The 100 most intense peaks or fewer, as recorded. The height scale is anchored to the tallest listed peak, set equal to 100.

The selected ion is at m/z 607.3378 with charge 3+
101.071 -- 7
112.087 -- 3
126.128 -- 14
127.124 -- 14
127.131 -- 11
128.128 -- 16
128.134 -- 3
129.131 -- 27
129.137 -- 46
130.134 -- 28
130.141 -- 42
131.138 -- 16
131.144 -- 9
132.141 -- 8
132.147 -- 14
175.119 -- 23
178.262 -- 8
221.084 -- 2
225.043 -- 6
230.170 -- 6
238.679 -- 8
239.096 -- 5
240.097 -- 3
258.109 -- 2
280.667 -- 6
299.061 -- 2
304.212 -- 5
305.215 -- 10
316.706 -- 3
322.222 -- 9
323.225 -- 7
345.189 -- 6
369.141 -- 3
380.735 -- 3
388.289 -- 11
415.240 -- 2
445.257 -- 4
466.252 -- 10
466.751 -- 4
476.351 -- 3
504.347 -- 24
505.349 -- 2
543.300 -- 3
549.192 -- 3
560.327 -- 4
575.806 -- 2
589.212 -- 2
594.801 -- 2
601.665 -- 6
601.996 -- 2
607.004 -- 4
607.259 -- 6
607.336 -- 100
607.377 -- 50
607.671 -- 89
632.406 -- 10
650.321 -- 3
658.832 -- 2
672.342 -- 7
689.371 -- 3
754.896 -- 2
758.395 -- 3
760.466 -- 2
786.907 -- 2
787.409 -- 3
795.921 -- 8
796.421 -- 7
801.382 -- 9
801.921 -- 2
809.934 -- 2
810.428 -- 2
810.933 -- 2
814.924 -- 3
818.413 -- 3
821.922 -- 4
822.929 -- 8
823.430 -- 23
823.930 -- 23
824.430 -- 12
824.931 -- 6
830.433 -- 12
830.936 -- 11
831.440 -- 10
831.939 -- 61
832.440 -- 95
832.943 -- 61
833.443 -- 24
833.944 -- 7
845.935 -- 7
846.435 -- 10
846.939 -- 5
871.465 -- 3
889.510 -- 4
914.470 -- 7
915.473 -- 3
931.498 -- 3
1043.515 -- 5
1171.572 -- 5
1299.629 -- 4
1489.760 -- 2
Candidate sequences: {"K[+304.2071]AQQELEEQTRR": "favoured", "[+304.2071]-KAQQELEEQTRR": "outside chance"}
Species: Mus musculus; Measured neutral mass: 1818.992 Da
Peaks accounted for for the first candidate:
imm(Q): 101.071
imm(R-NH3): 112.087
tag reporter: 126.128
tag reporter: 127.124
tag reporter: 127.131
tag reporter: 128.128
tag reporter: 128.134
tag reporter: 129.131
tag reporter: 129.137
tag reporter: 130.134
tag reporter: 130.141
tag reporter: 131.138
tag reporter: 131.144
tag reporter: 132.141
tag reporter: 132.147
y1: 175.119
y4^2: 280.667
whole tag: 305.215
b3^2: 316.706
y5^2: 345.189
b4^2: 380.735
y3-NH3: 415.240
b5^2: 445.257
y7^2: 466.252
y7^2 13C: 466.751
a2: 476.351
b2: 504.347
b2 13C: 505.349
y4-NH3: 543.300
y4: 560.327
y9^2: 594.801
p-NH3^3: 601.665
p-NH3^3 13C: 601.996
p^3: 607.336
p^3 13C: 607.671
b3: 632.406
y10-NH3^2: 650.321
y10^2: 658.832
y5-NH3: 672.342
y5: 689.371
b4: 760.466
y6-NH3: 801.382
b11-NH3^2: 814.924
y6: 818.413
b5: 889.510
y7-NH3: 914.470
y7-NH3 13C: 915.473
y7: 931.498
y8-NH3: 1043.515
y9-NH3: 1171.572
y10-NH3: 1299.629

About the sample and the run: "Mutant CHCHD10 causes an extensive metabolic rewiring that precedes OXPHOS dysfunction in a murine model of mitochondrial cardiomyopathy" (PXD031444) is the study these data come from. The sample was obtained from Mus musculus. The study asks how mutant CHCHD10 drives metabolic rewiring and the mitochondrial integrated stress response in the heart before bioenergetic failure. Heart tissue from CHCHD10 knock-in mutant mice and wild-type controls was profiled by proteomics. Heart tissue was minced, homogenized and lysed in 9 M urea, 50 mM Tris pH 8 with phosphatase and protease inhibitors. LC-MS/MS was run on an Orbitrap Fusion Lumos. Conditions of this sample: material: heart. Protease used: trypsin. Fragmentation was carried out by HCD, with Orbitrap Fusion Lumos as the instrument.